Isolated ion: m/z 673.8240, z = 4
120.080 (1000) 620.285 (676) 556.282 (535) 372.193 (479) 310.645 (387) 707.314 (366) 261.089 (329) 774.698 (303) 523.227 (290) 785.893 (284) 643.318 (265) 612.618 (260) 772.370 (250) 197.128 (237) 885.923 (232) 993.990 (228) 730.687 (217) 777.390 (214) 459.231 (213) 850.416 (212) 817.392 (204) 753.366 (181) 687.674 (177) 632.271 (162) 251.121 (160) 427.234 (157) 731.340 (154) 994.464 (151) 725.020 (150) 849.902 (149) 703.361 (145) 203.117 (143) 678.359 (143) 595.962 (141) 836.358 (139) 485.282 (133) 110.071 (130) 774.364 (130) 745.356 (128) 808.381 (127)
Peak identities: 523.227 (y4); 620.285 (y5); 310.645 (y5^2); 707.314 (y6); 836.358 (y7); 687.674 (y18^3); 730.687 (y19^3); 774.364 (y20^3); 372.193 (b3); 632.271 (b5); 745.356 (b6); 427.234 (b10^3); 785.893 (b13^2); 595.962 (b15^3); 459.231 (y4-64); 556.282 (y5-64); 643.318 (y6-64); 777.390 (b13-17^2); 197.128 (a2); 261.089 (internal ME); 110.071 (imm. H); 120.080 (imm. F); 774.698 (y20^3+i)
Peptide: (pyro)-QLFMELLHQRPGHQSAESPSM(ox)NR
Probability: 99%
Elemental formula: C114H178N36O36S2
Calculated mass: 2691.2646 Da
Precursor mass error: +0.9 ppm
Bonds covered: 11 of 22
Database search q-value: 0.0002
Measured neutral mass: 2691.267 Da
Stretches of unproven order: Q1-F3, L7-R10, P11-H13, Q14-S15, S20-R23

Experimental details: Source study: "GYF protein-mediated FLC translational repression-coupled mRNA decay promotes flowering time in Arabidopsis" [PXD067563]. The sample was obtained from Arabidopsis thaliana. Experimental condition: material: seedlings; time: 1 week old; genotype: gyf-1 complemented with pGYF1-GYF1-GFP; treatment: GFP-Trap pull-down; extract: GFP-Trap immunoprecipitate, on-bead digest. Digestion protease: trypsin. Instrument and fragmentation method: Orbitrap Eclipse, HCD.